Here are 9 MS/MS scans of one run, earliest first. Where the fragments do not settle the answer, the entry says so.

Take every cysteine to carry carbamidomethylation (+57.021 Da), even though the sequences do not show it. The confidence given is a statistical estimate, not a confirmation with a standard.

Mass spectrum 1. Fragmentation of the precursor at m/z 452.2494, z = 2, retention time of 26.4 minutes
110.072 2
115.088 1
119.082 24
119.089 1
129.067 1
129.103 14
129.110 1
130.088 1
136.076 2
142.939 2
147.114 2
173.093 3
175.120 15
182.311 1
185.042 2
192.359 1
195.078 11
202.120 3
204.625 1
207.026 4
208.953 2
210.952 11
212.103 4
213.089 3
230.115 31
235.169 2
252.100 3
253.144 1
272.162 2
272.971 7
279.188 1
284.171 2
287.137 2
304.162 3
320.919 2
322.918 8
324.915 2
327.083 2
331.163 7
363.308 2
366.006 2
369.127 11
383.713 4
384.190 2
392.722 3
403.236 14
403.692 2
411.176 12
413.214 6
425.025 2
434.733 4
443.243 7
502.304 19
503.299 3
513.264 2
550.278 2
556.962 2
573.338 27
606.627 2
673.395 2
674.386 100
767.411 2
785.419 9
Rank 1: TQTAVVQ(deam)R, 99%
Precursor mass error: +2.3 ppm | From protein: Flotillin-2 (FLOT2, Q14254) | Location: 170-177 | Precursor neutral mass: 902.484 Da
Labelled peaks: 175.120 (y1), 304.162 (y2), 403.236 (y3), 502.304 (y4), 573.338 (y5), 674.386 (y6), 230.115 (b2), 331.163 (b3), 287.137 (y2-NH3), 785.419 (y7-NH3), 392.722 (y7-H2O++), 212.103 (b2-H2O), 213.089 (b2-NH3), 384.190 (b4-H2O), 202.120 (a2), 443.243 (precursor-H2O++), 173.093 (internal TA), 272.162 (internal TAV)

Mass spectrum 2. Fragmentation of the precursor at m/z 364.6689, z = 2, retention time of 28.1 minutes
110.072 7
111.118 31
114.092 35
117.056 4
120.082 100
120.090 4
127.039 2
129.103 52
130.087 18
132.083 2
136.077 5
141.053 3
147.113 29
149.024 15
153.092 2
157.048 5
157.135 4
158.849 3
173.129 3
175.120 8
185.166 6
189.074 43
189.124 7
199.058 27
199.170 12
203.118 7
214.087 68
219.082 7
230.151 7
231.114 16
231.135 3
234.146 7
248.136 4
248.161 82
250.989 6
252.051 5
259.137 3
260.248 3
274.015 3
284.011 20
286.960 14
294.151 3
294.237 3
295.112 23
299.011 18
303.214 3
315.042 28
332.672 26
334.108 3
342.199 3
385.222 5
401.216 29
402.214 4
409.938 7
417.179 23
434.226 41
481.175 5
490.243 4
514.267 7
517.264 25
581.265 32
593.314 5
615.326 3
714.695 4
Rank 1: FM(ox)ADTK, 90%
Precursor mass error: +3.0 ppm | From protein: Flotillin-2 (FLOT2, Q14254) | Location: 206-211 | Precursor neutral mass: 727.323 Da
Labelled peaks: 147.113 (y1), 248.161 (y2), 434.226 (y4), 581.265 (y5), 295.112 (b2), 481.175 (b4), 129.103 (y1-H2O), 130.087 (y1-NH3), 230.151 (y2-H2O), 231.135 (y2-NH3), 517.264 (y5-CH4SO), 231.114 (b2-CH4SO), 417.179 (b4-CH4SO), 332.672 (precursor-CH4SO++), 334.108 (internal M(ox)AD), 120.082 (F immonium)

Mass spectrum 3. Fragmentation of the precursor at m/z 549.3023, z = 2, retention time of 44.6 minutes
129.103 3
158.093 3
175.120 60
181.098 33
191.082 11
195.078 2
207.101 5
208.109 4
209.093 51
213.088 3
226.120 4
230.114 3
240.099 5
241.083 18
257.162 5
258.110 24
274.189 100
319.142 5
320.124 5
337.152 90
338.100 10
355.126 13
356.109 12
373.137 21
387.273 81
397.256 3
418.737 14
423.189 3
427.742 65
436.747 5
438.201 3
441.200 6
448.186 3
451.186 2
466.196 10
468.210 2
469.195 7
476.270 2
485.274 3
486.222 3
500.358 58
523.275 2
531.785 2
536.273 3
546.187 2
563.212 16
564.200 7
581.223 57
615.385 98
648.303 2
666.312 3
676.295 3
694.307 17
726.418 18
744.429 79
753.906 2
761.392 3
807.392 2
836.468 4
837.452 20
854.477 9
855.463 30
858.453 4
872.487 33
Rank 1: QPQEDLIVR, 99%
Precursor mass error: +2.2 ppm | From protein: Transmembrane protein 79 (TMEM79, Q9BSE2) | Location: 140-148 | Precursor neutral mass: 1096.590 Da
Labelled peaks: 175.120 (y1), 274.189 (y2), 387.273 (y3), 500.358 (y4), 615.385 (y5), 744.429 (y6), 872.487 (y7), 436.747 (y7++), 485.274 (y8++), 226.120 (b2), 158.093 (y1-NH3), 257.162 (y2-NH3), 726.418 (y6-H2O), 854.477 (y7-H2O), 855.463 (y7-NH3), 427.742 (y7-H2O++), 476.270 (y8-H2O++), 208.109 (b2-H2O), 209.093 (b2-NH3), 337.152 (b3-NH3), 466.196 (b4-NH3), 581.223 (b5-NH3), 694.307 (b6-NH3), 807.392 (b7-NH3), 230.114 (internal QE-CO), 240.099 (internal QE-H2O), 258.110 (internal QE), 355.126 (internal QED-H2O), 373.137 (internal QED), 486.222 (internal QEDL)

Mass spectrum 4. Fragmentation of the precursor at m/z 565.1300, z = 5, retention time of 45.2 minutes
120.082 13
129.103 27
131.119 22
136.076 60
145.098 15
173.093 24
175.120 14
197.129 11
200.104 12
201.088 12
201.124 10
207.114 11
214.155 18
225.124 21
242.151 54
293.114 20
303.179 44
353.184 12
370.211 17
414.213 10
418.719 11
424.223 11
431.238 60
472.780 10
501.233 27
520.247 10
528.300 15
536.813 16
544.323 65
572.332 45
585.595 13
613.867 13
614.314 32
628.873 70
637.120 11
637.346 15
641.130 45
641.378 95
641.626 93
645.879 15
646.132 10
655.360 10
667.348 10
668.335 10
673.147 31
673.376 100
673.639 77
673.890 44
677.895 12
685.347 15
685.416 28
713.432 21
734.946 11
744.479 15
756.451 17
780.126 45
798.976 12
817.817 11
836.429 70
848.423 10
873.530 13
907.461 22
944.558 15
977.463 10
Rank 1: IQQIAEGEKVKQ(deam)VLLAQAEAEKIRK, 65%; or IQQIAEGEKVKQVLLAQAEAEKIRK picked at isotope +1, 20%; or IQQ(deam)IAEGEKVKQVLLAQAEAEKIRK, 5%
From protein: Flotillin-2 (FLOT2, Q14254) | Location: 297-321 | Precursor neutral mass: 2820.614 Da
Labelled peaks (best match): 744.479 (y6), 873.530 (y7), 944.558 (y8), 472.780 (y8++), 536.813 (y9++), 572.332 (y10++), 628.873 (y11++), 685.416 (y12++), 734.946 (y13++), 242.151 (b2), 370.211 (b3), 129.103 (y1-H2O), 528.300 (y9-NH3++), 225.124 (b2-NH3), 353.184 (b3-NH3), 214.155 (a2)

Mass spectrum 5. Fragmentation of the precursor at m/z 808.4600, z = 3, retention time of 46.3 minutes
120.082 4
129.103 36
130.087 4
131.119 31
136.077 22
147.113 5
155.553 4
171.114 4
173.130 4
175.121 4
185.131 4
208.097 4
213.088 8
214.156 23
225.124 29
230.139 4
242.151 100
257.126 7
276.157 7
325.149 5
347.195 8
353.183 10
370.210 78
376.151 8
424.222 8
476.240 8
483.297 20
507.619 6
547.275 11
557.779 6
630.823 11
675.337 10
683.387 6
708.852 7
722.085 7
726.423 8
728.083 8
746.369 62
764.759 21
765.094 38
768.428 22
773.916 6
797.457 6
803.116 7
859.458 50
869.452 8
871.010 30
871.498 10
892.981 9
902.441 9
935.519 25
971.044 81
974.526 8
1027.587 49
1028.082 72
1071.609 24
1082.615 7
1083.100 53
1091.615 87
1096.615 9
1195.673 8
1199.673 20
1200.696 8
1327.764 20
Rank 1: IQQIAEGEKVKQVLLAQAEAEK, 99%
Precursor mass error: +6.2 ppm | From protein: Flotillin-2 (FLOT2, Q14254) | Location: 297-318 | Precursor neutral mass: 2422.358 Da
Labelled peaks: 147.113 (y1), 276.157 (y2), 347.195 (y3), 476.240 (y4), 547.275 (y5), 675.337 (y6), 746.369 (y7), 859.458 (y8), 1071.609 (y10), 1199.673 (y11), 1327.764 (y12), 871.010 (y16++), 935.519 (y17++), 971.044 (y18++), 1027.587 (y19++), 1091.615 (y20++), 728.083 (y20+++), 242.151 (b2), 370.210 (b3), 483.297 (b4), 683.387 (b6), 869.452 (b8), 1096.615 (b10), 726.423 (b13++), 129.103 (y1-H2O), 130.087 (y1-NH3), 1082.615 (y20-H2O++), 1083.100 (y20-NH3++), 225.124 (b2-NH3), 353.183 (b3-NH3), 214.156 (a2), 185.131 (internal IA), 257.126 (internal QQ), 1028.082 (y19++ iso1)

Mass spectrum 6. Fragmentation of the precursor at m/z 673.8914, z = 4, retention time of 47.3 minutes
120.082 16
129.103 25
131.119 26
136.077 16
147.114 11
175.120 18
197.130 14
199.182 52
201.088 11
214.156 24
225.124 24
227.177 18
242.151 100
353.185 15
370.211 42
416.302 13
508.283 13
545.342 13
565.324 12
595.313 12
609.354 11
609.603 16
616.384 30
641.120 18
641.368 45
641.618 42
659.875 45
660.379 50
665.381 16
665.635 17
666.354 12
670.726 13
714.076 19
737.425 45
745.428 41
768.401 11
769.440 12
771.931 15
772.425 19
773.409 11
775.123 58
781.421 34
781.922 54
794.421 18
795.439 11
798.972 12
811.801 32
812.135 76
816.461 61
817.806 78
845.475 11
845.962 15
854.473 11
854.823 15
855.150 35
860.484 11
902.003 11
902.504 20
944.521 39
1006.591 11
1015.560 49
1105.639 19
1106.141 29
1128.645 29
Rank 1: IQQIAEGEKVKQVLLAQAEAEKIR, 99%
Precursor mass error: +3.0 ppm | From protein: Flotillin-2 (FLOT2, Q14254) | Location: 297-320 | Precursor neutral mass: 2691.536 Da
Labelled peaks: 175.120 (y1), 416.302 (y3), 545.342 (y4), 616.384 (y5), 745.428 (y6), 816.461 (y7), 944.521 (y8), 1015.560 (y9), 508.283 (y9++), 1128.645 (y10), 798.972 (y14++), 670.726 (y18+++), 1105.639 (y20++), 737.425 (y20+++), 775.123 (y21+++), 817.806 (y22+++), 860.484 (y23+++), 242.151 (b2), 370.211 (b3), 225.124 (b2-NH3), 353.185 (b3-NH3), 666.354 (b6-NH3), 214.156 (a2), 199.182 (internal LL-CO), 201.088 (internal AE), 227.177 (internal LL), 1106.141 (y20++ iso1)

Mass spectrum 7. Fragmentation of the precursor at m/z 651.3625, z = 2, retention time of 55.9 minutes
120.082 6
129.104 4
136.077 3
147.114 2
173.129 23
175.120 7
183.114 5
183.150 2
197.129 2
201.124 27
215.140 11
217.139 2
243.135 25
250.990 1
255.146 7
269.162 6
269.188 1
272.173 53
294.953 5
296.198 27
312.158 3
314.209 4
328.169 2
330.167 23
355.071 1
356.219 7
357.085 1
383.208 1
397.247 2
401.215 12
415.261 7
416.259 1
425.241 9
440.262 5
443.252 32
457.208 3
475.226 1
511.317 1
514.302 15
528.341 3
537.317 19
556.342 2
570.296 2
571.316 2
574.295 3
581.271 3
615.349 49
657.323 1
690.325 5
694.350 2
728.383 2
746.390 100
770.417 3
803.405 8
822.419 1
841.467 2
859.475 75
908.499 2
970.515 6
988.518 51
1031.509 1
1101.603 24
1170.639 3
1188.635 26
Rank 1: ISLEIMTLQ(deam)PR, 99%
Precursor mass error: +3.4 ppm | From protein: Flotillin-2 (FLOT2, Q14254) | Location: 45-55 | Precursor neutral mass: 1300.710 Da
Labelled peaks: 175.120 (y1), 272.173 (y2), 401.215 (y3), 514.302 (y4), 615.349 (y5), 746.390 (y6), 859.475 (y7), 988.518 (y8), 1101.603 (y9), 1188.635 (y10), 201.124 (b2), 314.209 (b3), 443.252 (b4), 556.342 (b5), 255.146 (y2-NH3), 383.208 (y3-H2O), 728.383 (y6-H2O), 841.467 (y7-H2O), 970.515 (y8-H2O), 183.114 (b2-H2O), 296.198 (b3-H2O), 425.241 (b4-H2O), 770.417 (b7-H2O), 173.129 (a2), 528.341 (a5), 197.129 (internal TL-H2O), 215.140 (internal TL), 243.135 (internal LE), 312.158 (internal SLE-H2O), 330.167 (internal SLE), 356.219 (internal LEI), 475.226 (internal EIMT)

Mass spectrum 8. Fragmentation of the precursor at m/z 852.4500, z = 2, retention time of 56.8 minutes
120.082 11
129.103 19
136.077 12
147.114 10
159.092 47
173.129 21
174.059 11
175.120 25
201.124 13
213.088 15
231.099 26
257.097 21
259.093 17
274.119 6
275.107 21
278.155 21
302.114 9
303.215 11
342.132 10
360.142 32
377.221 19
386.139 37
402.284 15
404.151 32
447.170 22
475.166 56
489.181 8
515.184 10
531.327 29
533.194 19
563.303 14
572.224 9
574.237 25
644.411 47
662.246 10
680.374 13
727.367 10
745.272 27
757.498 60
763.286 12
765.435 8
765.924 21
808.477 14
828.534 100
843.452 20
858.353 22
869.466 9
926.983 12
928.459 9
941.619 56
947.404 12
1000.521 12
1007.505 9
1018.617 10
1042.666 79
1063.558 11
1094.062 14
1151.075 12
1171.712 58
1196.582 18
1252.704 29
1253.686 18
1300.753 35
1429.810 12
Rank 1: (carb)-MTEQETLALLEVKR, 90%
Precursor mass error: -4.1 ppm | From protein: Transmembrane protein 79 (TMEM79, Q9BSE2) | Location: 1-14 | Precursor neutral mass: 1702.885 Da
Labelled peaks: 175.120 (y1), 303.215 (y2), 402.284 (y3), 531.327 (y4), 644.411 (y5), 757.498 (y6), 828.534 (y7), 941.619 (y8), 1042.666 (y9), 1171.712 (y10), 765.435 (y13++), 662.246 (b5), 763.286 (b6), 947.404 (b8), 843.452 (precursor-H2O++), 213.088 (internal TE-H2O), 231.099 (internal TE)

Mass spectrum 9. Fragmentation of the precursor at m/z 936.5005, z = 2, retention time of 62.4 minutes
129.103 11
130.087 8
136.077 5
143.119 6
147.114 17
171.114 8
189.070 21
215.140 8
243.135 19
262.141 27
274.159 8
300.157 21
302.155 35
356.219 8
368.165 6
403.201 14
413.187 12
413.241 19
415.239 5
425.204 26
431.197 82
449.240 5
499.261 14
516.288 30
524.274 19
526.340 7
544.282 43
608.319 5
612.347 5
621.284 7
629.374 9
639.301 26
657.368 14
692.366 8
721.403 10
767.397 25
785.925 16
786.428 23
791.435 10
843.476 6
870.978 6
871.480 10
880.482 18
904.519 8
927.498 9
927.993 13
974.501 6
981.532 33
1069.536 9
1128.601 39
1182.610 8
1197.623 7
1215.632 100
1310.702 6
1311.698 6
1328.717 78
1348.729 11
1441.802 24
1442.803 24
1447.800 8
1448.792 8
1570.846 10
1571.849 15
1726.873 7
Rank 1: MGIEILSFTIKDVYDK, 99%
Precursor mass error: +6.1 ppm | From protein: Flotillin-2 (FLOT2, Q14254) | Location: 145-160 | Precursor neutral mass: 1870.986 Da
Labelled peaks: 147.114 (y1), 262.141 (y2), 425.204 (y3), 524.274 (y4), 639.301 (y5), 767.397 (y6), 880.482 (y7), 981.532 (y8), 1128.601 (y9), 1215.632 (y10), 608.319 (y10++), 1328.717 (y11), 1441.802 (y12), 721.403 (y12++), 1570.846 (y13), 785.925 (y13++), 870.978 (y15++), 189.070 (b2), 302.155 (b3), 431.197 (b4), 544.282 (b5), 657.368 (b6), 1348.729 (b12), 1447.800 (b13), 129.103 (y1-H2O), 130.087 (y1-NH3), 1197.623 (y10-H2O), 1310.702 (y11-H2O), 1311.698 (y11-NH3), 413.187 (b4-H2O), 974.501 (b9-H2O), 274.159 (a3), 403.201 (a4), 516.288 (a5), 629.374 (a6), 927.498 (precursor-H2O++), 927.993 (precursor-NH3++), 143.119 (internal GI-CO), 171.114 (internal GI), 215.140 (internal TI), 243.135 (internal IE), 300.157 (internal GIE), 356.219 (internal IEI), 413.241 (internal GIEI), 449.240 (internal LSFT), 136.077 (Y immonium), 786.428 (y13++ iso1), 871.480 (y15++ iso1), 1442.803 (y12 iso1), 1448.792 (b13 iso1), 1571.849 (y13 iso1)

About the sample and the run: The biological material was derived from Homo sapiens. Peptides were produced with trypsin as the protease. Fragmented by HCD.